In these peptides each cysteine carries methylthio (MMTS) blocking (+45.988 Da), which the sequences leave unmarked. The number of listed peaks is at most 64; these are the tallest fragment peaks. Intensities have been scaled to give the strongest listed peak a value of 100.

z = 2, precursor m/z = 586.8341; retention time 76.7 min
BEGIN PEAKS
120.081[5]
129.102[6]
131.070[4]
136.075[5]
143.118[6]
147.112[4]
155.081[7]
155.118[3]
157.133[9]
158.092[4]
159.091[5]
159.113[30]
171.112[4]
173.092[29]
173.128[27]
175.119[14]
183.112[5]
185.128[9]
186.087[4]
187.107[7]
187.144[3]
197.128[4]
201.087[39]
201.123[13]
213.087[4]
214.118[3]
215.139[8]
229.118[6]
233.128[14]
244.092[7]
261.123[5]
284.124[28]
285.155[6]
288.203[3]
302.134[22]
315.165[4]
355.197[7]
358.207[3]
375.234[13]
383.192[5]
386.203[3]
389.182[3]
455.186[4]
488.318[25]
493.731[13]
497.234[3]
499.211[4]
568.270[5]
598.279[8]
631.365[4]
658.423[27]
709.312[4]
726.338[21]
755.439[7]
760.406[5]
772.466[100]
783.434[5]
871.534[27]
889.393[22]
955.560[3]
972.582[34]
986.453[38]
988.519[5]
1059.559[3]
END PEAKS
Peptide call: AETVNAVLSLR
Confidence in the match: 99%
PTMs: none | Monoisotopic mass: 1171.6561 Da | Share of listed intensity explained: 61% | Bonds covered: 8 of 10 | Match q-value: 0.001 | Precursor neutral mass: 1171.654 Da
Assigned peaks: 175.119 = y1 +R | 288.203 = y2 +L | 375.234 = y3 +S | 488.318 = y4 +L | 658.423 = y6 +AV | 772.466 = y7 +N | 871.534 = y8 +V | 972.582 = y9 +T | 201.087 = b2 +AE | 302.134 = b3 +T | 158.092 = y1-17 | 358.207 = y3-17 | 755.439 = y7-17 | 955.560 = y9-17 | 284.124 = b3-18 | 383.192 = b4-18 | 497.234 = b5-18 | 568.270 = b6-18 | 173.092 = a2 | 143.118 = int. AV-28 | 171.112 = int. AV | 173.128 = int. TV-28 | 183.112 = int. TV-18 | 186.087 = int. NA | 201.123 = int. TV | 214.118 = int. VN | 285.155 = int. VNA | 315.165 = int. TVN | 386.203 = int. TVNA

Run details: Organism of origin: Marchantia polymorpha. Cleavage enzyme: trypsin. MS instrument: Orbitrap Exploris 480 | fragmentation: HCD.